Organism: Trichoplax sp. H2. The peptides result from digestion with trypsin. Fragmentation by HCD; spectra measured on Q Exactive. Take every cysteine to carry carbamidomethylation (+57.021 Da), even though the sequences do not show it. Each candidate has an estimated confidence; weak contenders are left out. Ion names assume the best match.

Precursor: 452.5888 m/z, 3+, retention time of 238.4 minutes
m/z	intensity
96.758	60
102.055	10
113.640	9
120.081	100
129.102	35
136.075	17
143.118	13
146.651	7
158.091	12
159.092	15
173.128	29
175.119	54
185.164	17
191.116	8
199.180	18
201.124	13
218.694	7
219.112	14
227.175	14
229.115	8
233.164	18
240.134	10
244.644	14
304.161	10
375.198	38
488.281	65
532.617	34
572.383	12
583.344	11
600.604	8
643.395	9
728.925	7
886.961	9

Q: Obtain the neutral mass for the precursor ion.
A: That works out to 1354.745 Da: (m/z − 1.00728) × 3.

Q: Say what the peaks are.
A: 175.12: y1; 304.16: y2; 375.20: y3; 488.28: y4; 244.64: y4(2+); 227.18: b2; 583.34: b5; 158.09: y1-NH3; 199.18: a2; 102.06: immonium E

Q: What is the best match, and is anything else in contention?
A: LIDQIDGIIAER
Conf.: 99%

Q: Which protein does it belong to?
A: BRO1 domain-containing protein (TRIADDRAFT_38299, B3S8N5, Trichoplax adhaerens), residues 554 to 565.

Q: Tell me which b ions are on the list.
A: b2 and b5.

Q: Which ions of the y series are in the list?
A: y1, y2, y3 and y4.

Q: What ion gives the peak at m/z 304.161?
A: For m/z 304.161, the assignment is y2: the last 2 residues (ER), charge 1+.